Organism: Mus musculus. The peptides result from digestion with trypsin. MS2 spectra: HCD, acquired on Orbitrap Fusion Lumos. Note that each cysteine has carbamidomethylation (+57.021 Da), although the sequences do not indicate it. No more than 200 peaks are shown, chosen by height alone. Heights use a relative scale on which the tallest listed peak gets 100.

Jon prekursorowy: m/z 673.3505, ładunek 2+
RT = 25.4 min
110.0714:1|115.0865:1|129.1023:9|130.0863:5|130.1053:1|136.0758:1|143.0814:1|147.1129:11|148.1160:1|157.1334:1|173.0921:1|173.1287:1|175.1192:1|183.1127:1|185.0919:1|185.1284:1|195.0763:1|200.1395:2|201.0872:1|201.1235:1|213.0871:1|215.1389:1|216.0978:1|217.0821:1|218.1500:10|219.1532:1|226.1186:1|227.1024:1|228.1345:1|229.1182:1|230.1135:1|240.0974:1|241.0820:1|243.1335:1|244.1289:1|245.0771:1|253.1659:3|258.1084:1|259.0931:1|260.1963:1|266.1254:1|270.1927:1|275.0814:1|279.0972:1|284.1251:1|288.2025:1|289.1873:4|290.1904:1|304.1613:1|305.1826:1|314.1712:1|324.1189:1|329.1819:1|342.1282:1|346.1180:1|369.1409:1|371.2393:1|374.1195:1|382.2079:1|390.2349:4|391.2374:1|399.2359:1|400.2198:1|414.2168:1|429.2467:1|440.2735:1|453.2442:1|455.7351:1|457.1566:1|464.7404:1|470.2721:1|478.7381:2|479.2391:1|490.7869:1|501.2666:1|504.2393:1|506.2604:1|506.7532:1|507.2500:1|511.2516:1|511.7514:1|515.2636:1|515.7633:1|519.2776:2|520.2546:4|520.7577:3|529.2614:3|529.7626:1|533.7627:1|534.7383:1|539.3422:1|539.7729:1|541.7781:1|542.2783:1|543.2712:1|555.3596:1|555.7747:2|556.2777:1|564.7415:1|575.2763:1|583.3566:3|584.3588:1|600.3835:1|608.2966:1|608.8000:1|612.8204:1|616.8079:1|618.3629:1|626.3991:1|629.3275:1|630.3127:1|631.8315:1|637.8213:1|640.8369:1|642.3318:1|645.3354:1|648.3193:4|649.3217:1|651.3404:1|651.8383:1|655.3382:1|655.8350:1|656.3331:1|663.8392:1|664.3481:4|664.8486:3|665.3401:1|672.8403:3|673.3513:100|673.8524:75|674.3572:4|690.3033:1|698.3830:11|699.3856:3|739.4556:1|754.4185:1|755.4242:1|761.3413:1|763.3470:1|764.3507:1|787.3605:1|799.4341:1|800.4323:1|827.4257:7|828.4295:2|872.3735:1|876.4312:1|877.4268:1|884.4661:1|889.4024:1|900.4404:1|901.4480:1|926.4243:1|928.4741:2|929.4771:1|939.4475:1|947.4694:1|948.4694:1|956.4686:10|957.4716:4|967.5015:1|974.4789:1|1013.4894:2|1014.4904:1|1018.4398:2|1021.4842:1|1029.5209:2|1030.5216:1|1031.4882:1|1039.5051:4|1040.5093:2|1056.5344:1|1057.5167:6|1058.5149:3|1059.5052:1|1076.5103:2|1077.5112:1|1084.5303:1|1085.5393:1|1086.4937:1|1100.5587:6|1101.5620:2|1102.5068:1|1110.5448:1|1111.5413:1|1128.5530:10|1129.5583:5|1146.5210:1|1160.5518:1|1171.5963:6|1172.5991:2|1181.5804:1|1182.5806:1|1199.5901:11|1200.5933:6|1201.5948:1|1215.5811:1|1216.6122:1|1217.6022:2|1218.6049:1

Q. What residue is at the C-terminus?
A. Lysine, K.

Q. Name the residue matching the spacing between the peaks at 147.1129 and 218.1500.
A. Observed 71.0371, residue mass 71.0371, matched to alanine (A).

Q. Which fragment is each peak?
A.
115.0865: internal AA-CO
129.1023: y_1-H2O+
130.0863: y_1-NH3+
130.1053: y_1-H2O+ isotope
143.0814: internal AA
147.1129: y_1+
148.1160: y_1+ isotope
157.1334: internal AL-CO
173.0921: internal TA
185.1284: internal AL
200.1395: y_2-H2O+
201.0872: internal EA
201.1235: y_2-NH3+
217.0821: internal DE-CO
218.1500: y_2+
219.1532: y_2+ isotope
226.1186: internal TAA-H2O
229.1182: internal LD
241.0820: internal EE-H2O
244.1289: internal TAA
245.0771: internal DE
253.1659: b_2-NH3+
259.0931: internal EE
270.1927: b_2+
289.1873: y_3+
290.1904: y_3+ isotope
314.1712: internal EAL
371.2393: a_3+
374.1195: internal DEE
382.2079: b_3-NH3+
390.2349: y_4+
391.2374: y_4+ isotope
399.2359: b_3+
414.2168: b_7++
453.2442: b_4-NH3+
470.2721: b_4+
478.7381: b_8++
479.2391: b_8++ isotope
501.2666: y_5-H2O+
519.2776: y_5+
520.2546: b_9-H2O++
520.7577: b_9-H2O++ isotope
529.2614: b_9++
529.7626: b_9++ isotope
555.3596: a_5+
555.7747: b_10-H2O++
556.2777: b_10-H2O++ isotope
583.3566: b_5+
584.3588: b_5+ isotope
608.2966: y_11-NH3++
608.8000: y_11-NH3++ isotope
616.8079: y_11++
630.3127: y_6-H2O+
648.3193: y_6+
649.3217: y_6+ isotope
664.3481: precursor-H2O++
664.8486: precursor-H2O++ isotope
673.3513: precursor++
673.8524: precursor++ isotope
674.3572: precursor++ 2nd isotope
698.3830: b_6+
699.3856: b_6+ isotope
763.3470: y_7+
764.3507: y_7+ isotope
799.4341: a_7+
800.4323: a_7+ isotope
827.4257: b_7+
828.4295: b_7+ isotope
876.4312: y_8+
877.4268: y_8+ isotope
928.4741: a_8+
929.4771: a_8+ isotope
939.4475: b_8-NH3+
947.4694: y_9+
948.4694: y_9+ isotope
956.4686: b_8+
957.4716: b_8+ isotope
1029.5209: a_9+
1030.5216: a_9+ isotope
1039.5051: b_9-H2O+
1040.5093: b_9-H2O+ isotope
1057.5167: b_9+
1058.5149: b_9+ isotope
1076.5103: y_10+
1077.5112: y_10+ isotope
1100.5587: a_10+
1101.5620: a_10+ isotope
1110.5448: b_10-H2O+
1111.5413: b_10-H2O+ isotope
1128.5530: b_10+
1129.5583: b_10+ isotope
1171.5963: a_11+
1172.5991: a_11+ isotope
1181.5804: b_11-H2O+
1182.5806: b_11-H2O+ isotope
1199.5901: b_11+
1200.5933: b_11+ isotope
1201.5948: b_11+ 2nd isotope
1215.5811: y_11-NH3+

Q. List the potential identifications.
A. LREALDEETAAK
Chance of being right: 0.99
Also possible: n/a

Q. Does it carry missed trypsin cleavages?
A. 1, on the C-terminal side of R2.

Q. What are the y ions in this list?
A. y1, y2, y3, y4, y5, y6, y7, y8, y9, y10 and y11.